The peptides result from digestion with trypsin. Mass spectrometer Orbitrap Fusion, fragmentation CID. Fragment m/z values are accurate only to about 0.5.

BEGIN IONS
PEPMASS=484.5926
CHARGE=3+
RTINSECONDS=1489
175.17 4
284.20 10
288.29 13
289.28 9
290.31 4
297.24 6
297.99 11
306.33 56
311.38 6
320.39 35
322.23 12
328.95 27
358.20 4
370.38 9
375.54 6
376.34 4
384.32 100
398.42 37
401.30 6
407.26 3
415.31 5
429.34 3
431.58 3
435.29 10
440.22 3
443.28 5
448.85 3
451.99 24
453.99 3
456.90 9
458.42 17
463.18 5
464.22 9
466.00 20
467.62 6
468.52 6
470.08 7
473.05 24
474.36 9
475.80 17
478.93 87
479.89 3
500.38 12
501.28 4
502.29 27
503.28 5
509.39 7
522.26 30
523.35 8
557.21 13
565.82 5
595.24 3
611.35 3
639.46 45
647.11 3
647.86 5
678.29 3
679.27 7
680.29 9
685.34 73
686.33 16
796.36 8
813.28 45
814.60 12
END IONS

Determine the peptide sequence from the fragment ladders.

The neutral mass calculated from the precursor m/z 484.5926 and charge 3+ is 1450.756 Da.

Beginning at water plus a proton (19.018), read the y ions from the C-terminus:
y1 175.17: +156.15 = R
y2 322.23: +147.06 = F
y3 435.29: +113.06 = L/I
y4 522.26: +86.97 = S
y5 685.34: +163.08 = Y
Beyond the last y ion, up to the whole peptide (MH+): 766.42 = a stretch of undetermined residues

Beginning at a proton (1.007), read the b ions from the N-terminus:
b2 401.30: +400.29 = possibly G + N, after taking off the terminal +229.16
b3 502.29: +100.99 = T

Joining the ladders at b 502.29 and y 685.34: 265.14 = possibly H + Q

Result: <gap 400.29>T<gap 265.14>YSLFR, incomplete where a mass is shown. Leu and Ile weigh the same, so both are written L.

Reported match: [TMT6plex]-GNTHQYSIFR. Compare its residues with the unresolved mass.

400.29 Da is [TMT6plex]-GN, whose residues add up to 400.227.
265.14 Da is HQ, whose residues add up to 265.117.
The peptide's calculated mass is 1450.752 Da.

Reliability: 0.99
Peak labels: y1 = 175.17 | y2 = 322.23 | y3 = 435.29 | y4 = 522.26 | y5 = 685.34 | y6++ = 407.26 | y7++ = 475.80 | b2 = 401.30 | b3 = 502.29 | b4++ = 320.39 | b5++ = 384.32 | b6++ = 466.00 | b7++ = 509.39 | b8++ = 565.82 | b9++ = 639.46 | y6-NH3 = 796.36 | b6-H2O++ = 456.90 | b7-H2O++ = 500.38 | a3 = 474.36 | precursor-H2O+++ = 478.93 | b3 iso1 = 503.28 | y4 iso1 = 523.35 | y5 iso1 = 686.33